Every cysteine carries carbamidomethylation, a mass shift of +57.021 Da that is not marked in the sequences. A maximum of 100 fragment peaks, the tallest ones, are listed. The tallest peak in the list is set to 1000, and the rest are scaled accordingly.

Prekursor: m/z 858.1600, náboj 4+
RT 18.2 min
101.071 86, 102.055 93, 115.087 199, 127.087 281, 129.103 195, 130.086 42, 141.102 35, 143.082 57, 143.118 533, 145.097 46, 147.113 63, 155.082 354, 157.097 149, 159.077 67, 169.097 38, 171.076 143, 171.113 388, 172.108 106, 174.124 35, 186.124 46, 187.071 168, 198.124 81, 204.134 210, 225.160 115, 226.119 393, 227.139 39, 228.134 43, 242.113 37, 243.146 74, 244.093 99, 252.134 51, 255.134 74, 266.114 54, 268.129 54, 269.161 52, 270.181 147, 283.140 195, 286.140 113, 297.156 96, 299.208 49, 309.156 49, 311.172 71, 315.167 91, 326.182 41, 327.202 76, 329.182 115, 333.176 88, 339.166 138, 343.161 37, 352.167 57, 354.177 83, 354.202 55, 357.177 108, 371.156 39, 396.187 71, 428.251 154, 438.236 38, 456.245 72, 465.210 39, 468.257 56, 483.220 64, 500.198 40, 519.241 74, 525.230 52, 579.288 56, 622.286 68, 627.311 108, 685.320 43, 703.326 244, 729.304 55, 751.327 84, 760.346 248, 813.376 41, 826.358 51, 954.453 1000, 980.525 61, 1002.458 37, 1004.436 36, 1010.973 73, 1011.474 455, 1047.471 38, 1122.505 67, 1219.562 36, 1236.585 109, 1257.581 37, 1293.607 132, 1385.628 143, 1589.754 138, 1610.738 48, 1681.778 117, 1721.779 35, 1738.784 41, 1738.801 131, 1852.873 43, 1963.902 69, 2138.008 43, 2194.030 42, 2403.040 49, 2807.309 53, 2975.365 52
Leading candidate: GLVGEP(ox)GPAGSKGESGNKGEP(ox)GAAGPQGPPGPSGEEGK
Certainty: 0.20
Alternatives: GLVGEP(ox)GP(ox)AGSKGESGNKGEPGAAGPQGPPGPSGEEGK, probability 0.15
These differ only in where the modification sits.
Peaks accounted for, taking the likeliest candidate: y1 at 147.11, y2 at 204.13, y3 at 333.18, y5 at 519.24, y7 at 703.33, y7++ at 352.17, y8 at 760.35, y10 at 954.45, y11 at 1011.47, y13 at 1236.59, y14 at 1293.61, b2 at 171.11, b3 at 270.18, b4 at 327.20, b5 at 456.25, b25 at 2194.03, y1-H2O at 129.10, y1-NH3 at 130.09, y2-H2O at 186.12, y3-H2O at 315.17, y7-H2O at 685.32, y7-H2O++ at 343.16, y12-NH3 at 1122.51, y13-NH3 at 1219.56, b5-H2O at 438.24, b32-NH3 at 2807.31, a2 at 143.12, a4 at 299.21, a5 at 428.25, int. GPA at 226.12, int. P(ox)GA at 242.11, int. GPP at 252.13, int. P(ox)GP at 268.13, int. GPQ at 283.14, int. VGE at 286.14, int. AAGP at 297.16, int. GPPG at 309.16, int. P(ox)GPA at 339.17, int. AGPQ at 354.18, int. EP(ox)GA at 371.16, int. P(ox)GPAG at 396.19, int. P(ox)GPAGS at 483.22, int. PSGEE at 500.20, int. PGPSGE at 525.23, imm. Q at 101.07, imm. E at 102.06

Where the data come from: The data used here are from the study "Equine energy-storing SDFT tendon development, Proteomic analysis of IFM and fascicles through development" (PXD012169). The biological source of the sample is Equus caballus. Recorded for this sample: material: superficial digital flexor tendon fascicles; time: foetus (6-9 months gestation). Cleaved with trypsin. The mass spectrometer used for acquisition was Q Exactive.